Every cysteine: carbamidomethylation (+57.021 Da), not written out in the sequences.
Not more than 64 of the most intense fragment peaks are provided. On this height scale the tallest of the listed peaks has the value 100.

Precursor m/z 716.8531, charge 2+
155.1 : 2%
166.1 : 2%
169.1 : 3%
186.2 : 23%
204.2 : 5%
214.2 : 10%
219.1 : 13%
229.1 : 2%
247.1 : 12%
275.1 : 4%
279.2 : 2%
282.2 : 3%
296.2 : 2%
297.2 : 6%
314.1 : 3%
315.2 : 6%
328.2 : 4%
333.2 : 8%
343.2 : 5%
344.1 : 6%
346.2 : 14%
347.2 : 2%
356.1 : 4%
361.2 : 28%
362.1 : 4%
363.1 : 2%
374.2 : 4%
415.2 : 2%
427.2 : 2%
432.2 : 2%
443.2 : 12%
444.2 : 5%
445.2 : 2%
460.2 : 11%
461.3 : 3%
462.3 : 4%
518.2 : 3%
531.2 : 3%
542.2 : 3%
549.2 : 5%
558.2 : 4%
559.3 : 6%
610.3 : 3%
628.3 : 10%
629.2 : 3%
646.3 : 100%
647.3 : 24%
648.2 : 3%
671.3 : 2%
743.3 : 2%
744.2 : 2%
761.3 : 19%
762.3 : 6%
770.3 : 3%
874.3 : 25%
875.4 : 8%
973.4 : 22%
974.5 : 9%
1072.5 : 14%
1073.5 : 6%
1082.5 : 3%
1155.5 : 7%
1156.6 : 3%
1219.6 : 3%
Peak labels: y2 +GK = 204.2; y4 +EE = 462.3; y5 +S = 549.2; y6 +P = 646.3; y7 +D = 761.3; y8 +L = 874.3; y9 +V = 973.4; y10 +V = 1072.5; y11 +M[Oxidation] = 1219.6; y11^2 = 610.3; b2 +NV = 214.2; b3 +M[Oxidation] = 361.2; b4 +V = 460.2; b5 +V = 559.3; y3-H2O = 315.2; y6-H2O = 628.3; y7-H2O = 743.3; b3-H2O = 343.2; b3-NH3 = 344.1; b4-NH3 = 443.2; b5-NH3 = 542.2; b7-NH3 = 770.3; b10-H2O = 1082.5; a4 = 432.2; a2 or y2-H2O = 186.2; y3 or a3 = 333.2; b3 isotope = 362.1; b4 isotope = 461.3; y6 isotope = 647.3; y7 isotope = 762.3; y8 isotope = 875.4; y9 isotope = 974.5; y10 isotope = 1073.5
Putative peptide: NVM[Oxidation]VVLDPSEEGK (99%)
Modified residues: oxidation on M3
Elemental formula: C60H101N15O23S
Precursor error: +0.1 ppm
Intensity explained: 76%
Protein: UspA (Tery_4503, Q10W85)
Location: 142-154
Measured neutral mass: 1431.692 Da
Residues the ladder does not order: N1-V2, G12-K13

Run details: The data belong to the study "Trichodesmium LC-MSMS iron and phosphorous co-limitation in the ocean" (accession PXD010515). This sample is of Trichodesmium erythraeum IMS101 origin. Sample conditions: strain: IMS101. Cleavage enzyme: trypsin. For these measurements the instrument was Orbitrap Fusion. Expect fragment mass errors of up to 0.5 m/z.